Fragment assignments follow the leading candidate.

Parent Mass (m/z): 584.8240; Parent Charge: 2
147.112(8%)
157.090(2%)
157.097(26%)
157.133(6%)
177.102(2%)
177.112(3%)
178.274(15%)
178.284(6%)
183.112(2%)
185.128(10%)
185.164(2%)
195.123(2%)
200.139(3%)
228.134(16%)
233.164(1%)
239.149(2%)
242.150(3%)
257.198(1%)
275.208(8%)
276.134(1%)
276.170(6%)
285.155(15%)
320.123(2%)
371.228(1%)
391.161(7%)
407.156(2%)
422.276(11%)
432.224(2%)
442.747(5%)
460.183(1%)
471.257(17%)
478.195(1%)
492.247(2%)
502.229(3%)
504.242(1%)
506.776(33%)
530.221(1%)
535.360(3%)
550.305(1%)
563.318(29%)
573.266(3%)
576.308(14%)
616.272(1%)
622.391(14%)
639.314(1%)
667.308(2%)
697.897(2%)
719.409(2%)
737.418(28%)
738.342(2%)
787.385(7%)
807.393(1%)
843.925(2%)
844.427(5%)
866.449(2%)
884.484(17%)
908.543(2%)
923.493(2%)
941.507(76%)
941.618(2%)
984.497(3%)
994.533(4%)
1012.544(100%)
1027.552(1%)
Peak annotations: y1 +K (147.112), y2 +K (275.208), y3 +F (422.276), y4 +I (535.360), y5 +S (622.391), y6 +D (737.418), y7 +F (884.484), y7²⁺ (442.747), y8 +G (941.507), y8²⁺ (471.257), y9 +A (1012.544), y9²⁺ (506.776), b1 +[Carbamyl]-I (157.097), b2 +A (228.134), b3 +G (285.155), b4 +F (432.224), y2-H2O (257.198), y6-H2O (719.409), y8-H2O (923.493), y9-H2O (994.533), b6-H2O (616.272), a2 (200.139), prec-NH3²⁺ (576.308), AGF internal (276.134), FK internal (276.170), GFD internal (320.123), AGFD internal (391.161), GFDS internal (407.156)
Peptide call: [Carbamyl]-IAGFDSIFKK
Posterior probability: 60%
Not ruled out: nothing close
Observed mass: 1167.633 Da

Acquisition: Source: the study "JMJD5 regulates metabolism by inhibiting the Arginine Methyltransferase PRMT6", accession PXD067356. Species in the dataset: Homo sapiens and Mus musculus. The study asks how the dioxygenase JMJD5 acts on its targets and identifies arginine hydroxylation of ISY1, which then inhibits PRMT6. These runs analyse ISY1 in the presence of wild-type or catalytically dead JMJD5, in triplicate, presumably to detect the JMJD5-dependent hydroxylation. The sample: genotype: JMJD5 wild type. Proteins were subjected to digestion with trypsin. Peptides were fragmented with HCD and the spectra were recorded on Orbitrap Fusion Lumos.